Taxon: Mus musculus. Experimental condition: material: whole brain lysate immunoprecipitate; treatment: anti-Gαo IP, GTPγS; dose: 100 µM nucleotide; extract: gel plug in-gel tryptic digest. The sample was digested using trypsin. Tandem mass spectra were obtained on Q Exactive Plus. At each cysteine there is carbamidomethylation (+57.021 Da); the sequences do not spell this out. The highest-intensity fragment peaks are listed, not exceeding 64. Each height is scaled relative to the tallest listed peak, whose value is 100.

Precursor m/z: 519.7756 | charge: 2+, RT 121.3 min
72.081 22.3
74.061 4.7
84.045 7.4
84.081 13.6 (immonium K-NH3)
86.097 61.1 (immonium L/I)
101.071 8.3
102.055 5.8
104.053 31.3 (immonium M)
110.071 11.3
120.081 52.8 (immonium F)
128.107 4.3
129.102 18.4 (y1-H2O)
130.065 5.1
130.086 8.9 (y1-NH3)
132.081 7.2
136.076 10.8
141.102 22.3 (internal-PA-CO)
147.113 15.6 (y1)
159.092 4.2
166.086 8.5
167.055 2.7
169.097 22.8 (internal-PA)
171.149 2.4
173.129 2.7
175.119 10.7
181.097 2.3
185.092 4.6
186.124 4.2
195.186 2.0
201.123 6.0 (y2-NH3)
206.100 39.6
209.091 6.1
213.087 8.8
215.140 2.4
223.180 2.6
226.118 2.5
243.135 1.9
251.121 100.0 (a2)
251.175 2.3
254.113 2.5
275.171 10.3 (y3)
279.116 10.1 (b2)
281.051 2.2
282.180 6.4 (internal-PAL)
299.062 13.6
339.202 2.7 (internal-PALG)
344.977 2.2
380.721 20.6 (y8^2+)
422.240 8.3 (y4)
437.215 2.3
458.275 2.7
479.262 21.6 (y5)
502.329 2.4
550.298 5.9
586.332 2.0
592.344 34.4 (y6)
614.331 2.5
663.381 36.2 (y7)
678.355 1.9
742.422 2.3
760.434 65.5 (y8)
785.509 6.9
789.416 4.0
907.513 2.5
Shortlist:
- MFPALGFGAK, 99%
Formula: C50H75N11O11S; Calculated mass: 1037.5368 Da; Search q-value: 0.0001; Precursor neutral mass: 1037.537 Da